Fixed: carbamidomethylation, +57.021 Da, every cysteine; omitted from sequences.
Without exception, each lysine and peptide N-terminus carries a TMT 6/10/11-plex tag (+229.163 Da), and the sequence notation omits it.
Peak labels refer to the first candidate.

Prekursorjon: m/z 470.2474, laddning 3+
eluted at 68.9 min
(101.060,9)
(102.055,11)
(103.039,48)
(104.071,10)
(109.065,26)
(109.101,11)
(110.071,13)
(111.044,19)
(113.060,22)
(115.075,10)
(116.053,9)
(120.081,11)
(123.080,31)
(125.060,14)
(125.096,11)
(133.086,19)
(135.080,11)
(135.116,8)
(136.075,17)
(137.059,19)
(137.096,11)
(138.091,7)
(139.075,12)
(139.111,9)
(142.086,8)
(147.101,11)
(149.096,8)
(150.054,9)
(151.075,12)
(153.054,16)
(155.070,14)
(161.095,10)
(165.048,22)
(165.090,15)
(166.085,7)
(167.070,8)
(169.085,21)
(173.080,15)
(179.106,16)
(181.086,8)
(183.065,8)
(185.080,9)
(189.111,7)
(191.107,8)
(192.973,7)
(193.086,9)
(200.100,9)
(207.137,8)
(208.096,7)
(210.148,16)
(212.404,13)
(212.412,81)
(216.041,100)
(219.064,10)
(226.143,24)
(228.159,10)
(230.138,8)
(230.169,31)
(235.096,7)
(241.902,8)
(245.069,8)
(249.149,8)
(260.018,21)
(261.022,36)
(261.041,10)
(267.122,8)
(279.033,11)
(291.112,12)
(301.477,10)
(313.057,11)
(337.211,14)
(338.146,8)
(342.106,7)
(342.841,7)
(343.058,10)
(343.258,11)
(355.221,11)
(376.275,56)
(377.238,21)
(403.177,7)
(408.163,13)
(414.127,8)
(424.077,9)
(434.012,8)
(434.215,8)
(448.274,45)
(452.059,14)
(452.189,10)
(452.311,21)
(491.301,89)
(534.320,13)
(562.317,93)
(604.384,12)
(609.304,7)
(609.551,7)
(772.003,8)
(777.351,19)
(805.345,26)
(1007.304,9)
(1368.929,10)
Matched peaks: 376.275 -> y1 +K | 491.301 -> y2 +D | 604.384 -> y3 +I | 377.238 -> b1 +F | 448.274 -> b2 +A | 562.317 -> b3 +N | 805.345 -> b4 +Y[Phospho] | 534.320 -> a3 | 777.351 -> a4 | 120.081 -> imm. F | 136.075 -> imm. Y | 216.041 -> imm. Y(ph) | 230.169 -> tag ion
Peptide: FANY[Phospho]IDK
Confidence in the match: 99%
Modified residues: phosphorylation on Y4
Theoretical neutral mass: 1407.7205 Da
Error: -0.1 ppm
Share of listed intensity explained: 32%
Bond coverage: 6 of 6
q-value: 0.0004
Protein's organism: Homo sapiens
Measured neutral mass: 1407.720 Da

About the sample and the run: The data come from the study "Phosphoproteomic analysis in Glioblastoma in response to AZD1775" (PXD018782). The material is from Homo sapiens. Enzyme used for proteolysis: trypsin. Precursor fragmentation: HCD.